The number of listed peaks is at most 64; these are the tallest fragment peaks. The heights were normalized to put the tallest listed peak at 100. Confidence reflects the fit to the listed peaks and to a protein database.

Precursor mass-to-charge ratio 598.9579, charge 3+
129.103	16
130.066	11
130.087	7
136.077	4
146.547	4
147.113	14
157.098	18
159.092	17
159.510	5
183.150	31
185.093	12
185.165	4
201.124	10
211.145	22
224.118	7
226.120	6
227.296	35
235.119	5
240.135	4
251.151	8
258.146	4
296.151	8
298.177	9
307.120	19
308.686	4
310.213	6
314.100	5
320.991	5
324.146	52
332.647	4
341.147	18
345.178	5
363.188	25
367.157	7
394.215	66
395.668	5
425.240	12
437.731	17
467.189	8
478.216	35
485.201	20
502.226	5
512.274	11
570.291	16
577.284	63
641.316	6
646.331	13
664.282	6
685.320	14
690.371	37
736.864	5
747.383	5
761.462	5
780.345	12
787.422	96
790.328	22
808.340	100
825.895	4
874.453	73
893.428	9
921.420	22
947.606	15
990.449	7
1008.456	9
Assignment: WHPAGDSGISPIVDSEK
Match probability: 0.99
Modified residues: none
Chemical formula: C79H119N21O27
Precursor mass error: -3.6 ppm
Intensity explained: 82%
Bonds covered: 10 of 16
Observed mass: 1793.852 Da
Stretches of unproven order: W1-H2, P3-D6, S7-G8, S15-E16
What each peak is:
y1 147.113
y3 363.188
y4 478.216
y5 577.284
y6 690.371
y7 787.422
y7(2+) 394.215
y8 874.453
y8(2+) 437.731
b2 324.146
b6 664.282
b6(2+) 332.647
b8 808.340
b9 921.420
b10 1008.456
y1-H2O 129.103
y1-NH3 130.087
y2-H2O 258.146
y3-H2O 345.178
b7-H2O(2+) 367.157
b8-H2O 790.328
b8-H2O(2+) 395.668
b10-H2O 990.449
a2 296.151
a8 780.345
a9 893.428
internal SP-CO 157.098
internal PI-CO 183.150
internal SP 185.093
internal IS 201.124
internal PI 211.145
internal PAG 226.120
internal HP 235.119
internal ISP 298.177
internal PIV 310.213
internal PAGD 341.147
internal PIVD 425.240
internal PAGDSG 485.201
internal PIVDS 512.274
internal PIVDSE 641.316
imm(W) 159.092

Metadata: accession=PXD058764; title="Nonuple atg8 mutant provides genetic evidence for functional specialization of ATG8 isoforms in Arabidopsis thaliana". The sample is from Arabidopsis thaliana. Protein digestion was performed with trypsin. Acquired on Orbitrap Exploris 480 with HCD.